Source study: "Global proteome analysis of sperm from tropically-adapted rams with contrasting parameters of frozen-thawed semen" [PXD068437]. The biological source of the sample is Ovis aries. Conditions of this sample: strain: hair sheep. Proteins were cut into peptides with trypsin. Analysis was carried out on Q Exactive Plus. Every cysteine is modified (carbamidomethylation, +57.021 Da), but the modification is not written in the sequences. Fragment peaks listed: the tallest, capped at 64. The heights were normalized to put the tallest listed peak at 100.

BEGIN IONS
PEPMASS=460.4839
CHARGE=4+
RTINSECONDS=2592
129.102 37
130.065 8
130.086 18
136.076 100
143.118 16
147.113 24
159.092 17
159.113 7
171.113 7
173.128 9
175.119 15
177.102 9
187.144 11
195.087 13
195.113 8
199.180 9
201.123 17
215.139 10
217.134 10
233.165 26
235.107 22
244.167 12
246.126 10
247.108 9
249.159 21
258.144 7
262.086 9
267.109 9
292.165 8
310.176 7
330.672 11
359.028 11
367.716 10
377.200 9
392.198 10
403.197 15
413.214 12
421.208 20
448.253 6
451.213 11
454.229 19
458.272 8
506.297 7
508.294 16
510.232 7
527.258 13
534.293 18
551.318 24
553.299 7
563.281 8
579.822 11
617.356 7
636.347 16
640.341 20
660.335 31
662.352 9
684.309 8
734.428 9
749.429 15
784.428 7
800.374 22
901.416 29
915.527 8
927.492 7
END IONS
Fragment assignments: 147.113 -> y1; 413.214 -> y3; 527.258 -> y4; 640.341 -> y5; 800.374 -> y6; 901.416 -> y7; 451.213 -> y7 2+; 292.165 -> b2; 421.208 -> b3; 534.293 -> b4; 662.352 -> b5; 129.102 -> y1-H2O; 130.086 -> y1-NH3; 258.144 -> y2-H2O; 510.232 -> y4-NH3; 403.197 -> b3-H2O; 506.297 -> a4; 136.076 -> imm. Y
Matches:
- KYELQYLTCLNHEK (prob. 99%)
Modified residues: only the fixed ones
Calculated mass: 1837.9033 Da
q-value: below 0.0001
Observed mass: 1837.906 Da